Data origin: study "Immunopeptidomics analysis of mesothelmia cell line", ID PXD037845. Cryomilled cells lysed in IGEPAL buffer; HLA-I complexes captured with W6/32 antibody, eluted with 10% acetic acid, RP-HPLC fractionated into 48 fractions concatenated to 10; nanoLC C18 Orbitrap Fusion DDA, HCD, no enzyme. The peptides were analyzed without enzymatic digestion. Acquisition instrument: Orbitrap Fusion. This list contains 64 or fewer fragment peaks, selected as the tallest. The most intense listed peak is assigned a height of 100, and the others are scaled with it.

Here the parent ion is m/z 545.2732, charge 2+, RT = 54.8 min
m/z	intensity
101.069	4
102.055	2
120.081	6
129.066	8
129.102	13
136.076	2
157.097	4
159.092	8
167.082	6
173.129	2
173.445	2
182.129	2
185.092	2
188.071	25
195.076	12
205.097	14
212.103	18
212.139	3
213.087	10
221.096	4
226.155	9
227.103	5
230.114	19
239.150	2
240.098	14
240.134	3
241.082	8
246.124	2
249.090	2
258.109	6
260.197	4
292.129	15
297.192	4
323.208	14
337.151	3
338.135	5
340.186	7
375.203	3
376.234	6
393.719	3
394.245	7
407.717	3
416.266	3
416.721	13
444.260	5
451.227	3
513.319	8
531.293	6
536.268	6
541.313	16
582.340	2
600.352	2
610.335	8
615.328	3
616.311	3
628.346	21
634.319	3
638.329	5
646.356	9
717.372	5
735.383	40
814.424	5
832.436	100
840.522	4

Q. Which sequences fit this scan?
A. QEPPKAFSW
Confidence: high, 99%

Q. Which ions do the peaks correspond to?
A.
| m/z | ion |
|---|---|
| 205.097 | y1+ |
| 292.129 | y2+ |
| 638.329 | y5+ |
| 735.383 | y6+ |
| 832.436 | y7+ |
| 416.721 | y7++ |
| 258.109 | b2+ |
| 717.372 | y6-H2O+ |
| 814.424 | y7-H2O+ |
| 407.717 | y7-H2O++ |
| 240.098 | b2-H2O+ |
| 241.082 | b2-NH3+ |
| 337.151 | b3-H2O+ |
| 338.135 | b3-NH3+ |
| 634.319 | b6-NH3+ |
| 101.069 | a1+ |
| 230.114 | a2+ |
| 536.268 | p-H2O++ |
| 226.155 | internal PK |
| 227.103 | internal EP |
| 297.192 | internal PKA |
| 323.208 | internal PPK |
| 394.245 | internal PPKA |
| 444.260 | internal PKAF |
| 531.293 | internal PKAFS |
| 541.313 | internal PPKAF |
| 628.346 | internal PPKAFS |
| 102.055 | imm(E) |
| 120.081 | imm(F) |
| 159.092 | imm(W) |

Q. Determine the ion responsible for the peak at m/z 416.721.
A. The ion y7++ accounts for m/z 416.721: the last 7 residues (PPKAFSW), charge 2+.

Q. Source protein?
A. Ras GTPase-activating protein-binding protein 2 (G3BP2, Q9UN86), residues 238 to 246.